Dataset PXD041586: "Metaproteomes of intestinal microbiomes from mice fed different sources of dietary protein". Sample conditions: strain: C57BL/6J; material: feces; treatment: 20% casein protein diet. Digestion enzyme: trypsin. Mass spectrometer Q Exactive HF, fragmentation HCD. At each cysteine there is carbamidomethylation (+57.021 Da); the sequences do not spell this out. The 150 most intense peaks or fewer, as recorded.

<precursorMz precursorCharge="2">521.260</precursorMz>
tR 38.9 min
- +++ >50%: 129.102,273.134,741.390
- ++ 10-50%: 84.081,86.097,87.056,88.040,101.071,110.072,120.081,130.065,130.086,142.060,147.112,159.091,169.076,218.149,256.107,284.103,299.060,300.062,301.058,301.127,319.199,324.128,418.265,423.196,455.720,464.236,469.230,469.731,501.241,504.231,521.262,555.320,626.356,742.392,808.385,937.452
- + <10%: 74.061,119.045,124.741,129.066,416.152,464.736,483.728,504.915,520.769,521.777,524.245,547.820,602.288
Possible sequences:
  NWDAHVTAK (prob. 0.99)
Share of listed intensity explained: 61%
Bond coverage: 8 of 8
From protein: Mucin-2 (Fcgbp, E9Q9C6)
Protein positions: 566-574
Order not shown by the fragments: none
Marked peaks: [(74.061, "imm(T)"), (84.081, "imm(K-NH3)"), (87.056, "a1"), (88.040, "imm(D)"), (110.072, "imm(H)"), (129.102, "y1-H2O"), (130.086, "y1-NH3"), (147.112, "y1"), (159.091, "imm(W)"), (218.149, "y2"), (273.134, "a2"), (284.103, "b2-NH3"), (301.127, "b2"), (319.199, "y3"), (324.128, "internal-DAH"), (416.152, "b3"), (418.265, "y4"), (423.196, "internal-DAHV"), (455.720, "y8-NH3(2+)"), (464.236, "y8(2+)"), (464.736, "y8(2+) iso1"), (555.320, "y5"), (626.356, "y6"), (741.390, "y7"), (742.392, "y7 iso1")]